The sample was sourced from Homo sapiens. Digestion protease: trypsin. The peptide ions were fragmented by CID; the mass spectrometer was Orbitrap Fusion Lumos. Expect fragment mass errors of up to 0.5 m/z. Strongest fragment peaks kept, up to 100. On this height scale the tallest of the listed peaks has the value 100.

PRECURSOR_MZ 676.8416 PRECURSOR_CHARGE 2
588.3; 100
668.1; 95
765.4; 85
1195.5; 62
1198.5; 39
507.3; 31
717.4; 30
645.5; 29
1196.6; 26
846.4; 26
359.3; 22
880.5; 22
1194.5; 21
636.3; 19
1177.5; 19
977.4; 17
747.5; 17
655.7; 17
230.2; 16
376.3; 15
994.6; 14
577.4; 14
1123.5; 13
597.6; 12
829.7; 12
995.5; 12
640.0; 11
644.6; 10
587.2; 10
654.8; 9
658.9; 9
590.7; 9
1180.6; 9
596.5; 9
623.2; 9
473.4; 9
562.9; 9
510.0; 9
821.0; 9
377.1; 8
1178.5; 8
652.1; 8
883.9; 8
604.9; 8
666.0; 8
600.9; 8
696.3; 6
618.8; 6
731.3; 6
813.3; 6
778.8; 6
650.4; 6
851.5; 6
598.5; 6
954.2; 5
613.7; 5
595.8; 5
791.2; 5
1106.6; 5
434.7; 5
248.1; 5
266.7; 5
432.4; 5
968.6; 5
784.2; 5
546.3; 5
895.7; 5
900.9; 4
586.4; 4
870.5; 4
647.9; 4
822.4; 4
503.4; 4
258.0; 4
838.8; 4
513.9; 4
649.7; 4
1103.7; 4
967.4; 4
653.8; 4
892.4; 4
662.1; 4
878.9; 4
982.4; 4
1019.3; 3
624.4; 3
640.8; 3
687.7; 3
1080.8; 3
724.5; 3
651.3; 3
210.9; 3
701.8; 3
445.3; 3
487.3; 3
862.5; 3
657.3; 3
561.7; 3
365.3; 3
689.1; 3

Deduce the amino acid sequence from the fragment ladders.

The precursor m/z of 676.8416 at charge 2+ translates to a neutral mass of 1351.669 Da.

y-ion series, C-terminus onward, starting at 19.018 (water plus a proton):
y1 376.3: +357.3 = K(+229.16)
y2 507.3: +131.0 = M
y3 636.3: +129.0 = E
y4 765.4: +129.1 = E
y5 880.5: +115.1 = D
y6 994.6: +114.1 = N
Spacing between the final y ion and MH+: 358.1 = E with the terminal +229.16

The b ions, taken from the N-terminus, build up from a proton (1.007):
b1 359.3: +358.3 = E with the terminal +229.16
b2 473.4: +114.1 = N
b3 588.3: +114.9 = D
b4 717.4: +129.1 = E
b5 846.4: +129.0 = E
b6 977.4: +131.0 = M
Mass difference, last b ion to MH+ minus H2O: 357.3 = K(+229.16)

The peptide in the match is (tmt)-ENDEEMK(tmt), at 1351.670 Da by calculation.

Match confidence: very high
What each peak is: b3 = 588.3, p-H2O^2 = 668.1, y4 = 765.4, y2 = 507.3, b4 = 717.4, b5 = 846.4, b1 = 359.3, y5 = 880.5, y3 = 636.3, b6 = 977.4, y1 = 376.3, y6 = 994.6, b2 = 473.4, a2 = 445.3, y5-H2O = 862.5